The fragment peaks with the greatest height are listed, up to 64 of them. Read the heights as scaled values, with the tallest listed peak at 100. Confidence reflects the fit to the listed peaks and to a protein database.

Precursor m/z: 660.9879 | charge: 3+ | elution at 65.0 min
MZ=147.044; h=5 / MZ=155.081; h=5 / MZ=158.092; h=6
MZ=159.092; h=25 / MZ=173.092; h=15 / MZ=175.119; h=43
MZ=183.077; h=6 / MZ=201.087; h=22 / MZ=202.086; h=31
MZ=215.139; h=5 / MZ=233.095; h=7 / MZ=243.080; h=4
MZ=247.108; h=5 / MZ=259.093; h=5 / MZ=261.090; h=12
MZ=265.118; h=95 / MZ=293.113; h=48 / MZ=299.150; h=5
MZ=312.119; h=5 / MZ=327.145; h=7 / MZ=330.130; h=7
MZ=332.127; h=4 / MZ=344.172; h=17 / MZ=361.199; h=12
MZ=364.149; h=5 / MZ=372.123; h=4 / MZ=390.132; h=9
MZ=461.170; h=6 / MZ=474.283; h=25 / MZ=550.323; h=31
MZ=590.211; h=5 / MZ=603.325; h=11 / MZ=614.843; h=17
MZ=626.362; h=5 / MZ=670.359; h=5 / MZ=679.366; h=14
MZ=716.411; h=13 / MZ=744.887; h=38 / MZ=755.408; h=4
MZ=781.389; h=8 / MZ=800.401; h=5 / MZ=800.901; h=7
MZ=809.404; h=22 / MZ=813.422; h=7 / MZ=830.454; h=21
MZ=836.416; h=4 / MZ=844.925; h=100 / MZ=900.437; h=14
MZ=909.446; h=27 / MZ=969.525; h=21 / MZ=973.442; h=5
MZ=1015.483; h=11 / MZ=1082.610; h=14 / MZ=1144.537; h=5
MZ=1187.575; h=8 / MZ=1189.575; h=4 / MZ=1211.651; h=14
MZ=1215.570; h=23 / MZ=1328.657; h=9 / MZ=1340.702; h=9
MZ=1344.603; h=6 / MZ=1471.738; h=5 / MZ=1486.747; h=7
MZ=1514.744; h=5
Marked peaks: 175.119: y1, 361.199: y2, 474.283: y3, 603.325: y4, 716.411: y5, 830.454: y6, 550.323: y8^2, 614.843: y9^2, 679.366: y10^2, 744.887: y11^2, 809.404: y12^2, 844.925: y13^2, 909.446: y14^2, 293.113: b2, 364.149: b3, 158.092: y1-NH3, 344.172: y2-NH3, 813.422: y6-NH3, 969.525: y7-NH3, 1082.610: y8-NH3, 1211.651: y9-NH3, 1340.702: y10-NH3, 670.359: y10-H2O^2, 1471.738: y11-NH3, 800.401: y12-H2O^2, 800.901: y12-NH3^2, 836.416: y13-NH3^2, 900.437: y14-H2O^2, 265.118: a2, 173.092: internal EA-CO, 183.077: internal EA-H2O, 201.087: internal EA, 233.095: internal EM-CO, 243.080: internal EM-H2O, 259.093: internal EE, 261.090: internal EM, 312.119: internal EAE-H2O, 330.130: internal EAE, 332.127: internal AEM, 372.123: internal EME-H2O, 390.132: internal EME, 461.170: internal EAEM, 159.092: imm. W
Hits:
#1 YEAEMEEIRNLEIWR 0.99
Precursor mass error: +0.4 ppm
Matched intensity: 82%
Bond coverage: 13 of 14
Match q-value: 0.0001
Species: Madurella mycetomatis
Observed mass: 1979.942 Da
Residues whose order the peaks leave open: I8-R9

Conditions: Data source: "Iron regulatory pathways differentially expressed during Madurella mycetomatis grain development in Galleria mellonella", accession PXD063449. Organism of origin: Madurella mycetomatis. The sample: strain: MM55; material: mycelia; treatment: iron limitation; time: 7 days; medium: iron-deplete yeast nitrogen base with glucose and glutamine, pH 6.5; extract: SDS lysate, FASP tryptic digest. Proteolysis was carried out with trypsin. Instrument = Q Exactive; fragmentation = HCD.